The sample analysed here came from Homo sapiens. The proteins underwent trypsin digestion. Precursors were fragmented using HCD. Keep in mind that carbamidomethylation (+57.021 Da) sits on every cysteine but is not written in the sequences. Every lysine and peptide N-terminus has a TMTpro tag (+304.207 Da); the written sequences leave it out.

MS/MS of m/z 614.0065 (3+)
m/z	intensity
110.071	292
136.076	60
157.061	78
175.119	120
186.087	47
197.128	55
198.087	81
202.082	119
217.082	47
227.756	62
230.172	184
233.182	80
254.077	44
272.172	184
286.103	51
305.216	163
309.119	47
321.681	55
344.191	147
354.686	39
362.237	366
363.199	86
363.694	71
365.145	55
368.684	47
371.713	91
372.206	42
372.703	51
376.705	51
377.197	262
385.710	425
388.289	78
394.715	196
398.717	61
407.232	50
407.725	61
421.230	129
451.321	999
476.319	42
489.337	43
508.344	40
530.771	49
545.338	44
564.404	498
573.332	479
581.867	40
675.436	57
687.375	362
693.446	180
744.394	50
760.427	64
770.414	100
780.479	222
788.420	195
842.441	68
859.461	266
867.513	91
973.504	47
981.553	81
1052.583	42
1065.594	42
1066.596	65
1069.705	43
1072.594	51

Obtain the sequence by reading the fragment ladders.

A neutral mass of 1838.998 Da follows from the precursor at m/z 614.0065 with charge 3+.

Beginning at water plus a proton (19.018), read the y ions from the C-terminus:
y1 451.321: +432.303 = K(+304.21)
y2 564.404: +113.083 = L/I
y3 693.446: +129.042 = E
y4 780.479: +87.033 = S
y5 867.513: +87.034 = S
y6 981.553: +114.040 = N
y7 1052.583: +71.030 = A
MH+ exceeds the last y ion by 787.42, corresponding to unidentified residues

b ladder as read from the N-terminus, with a proton (1.007) as the base:
b1 362.237: +361.230 = G with the terminal +304.21
b3 573.332: +211.095 = maybe N + P; order not shown
b4 687.375: +114.043 = N
b5 788.420: +101.045 = T
b6 859.461: +71.041 = A
b7 973.504: +114.043 = N

Reading, N- to C-terminus: G<gap 211.095>NTANSSELK (unresolved stretches are given as masses). I and L are not distinguished.

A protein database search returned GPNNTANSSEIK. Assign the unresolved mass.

PN weighs 211.096, for the gap of 211.095.
Calculated mass 1838.998 Da; observed 1838.998 Da.

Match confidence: almost certain, 99%
Fragment ions:
internal AN 186.087
internal NS 202.082
internal SE 217.082
cleaved tag 305.216
b1 362.237
y1 451.321
a3 545.338
y2 564.404
b3 573.332
y3-H2O 675.436
b4 687.375
y3 693.446
a5 760.427
b5-H2O 770.414
y4 780.479
b5 788.420
b6-NH3 842.441
b6 859.461
y5 867.513
b7 973.504
y6 981.553
y7 1052.583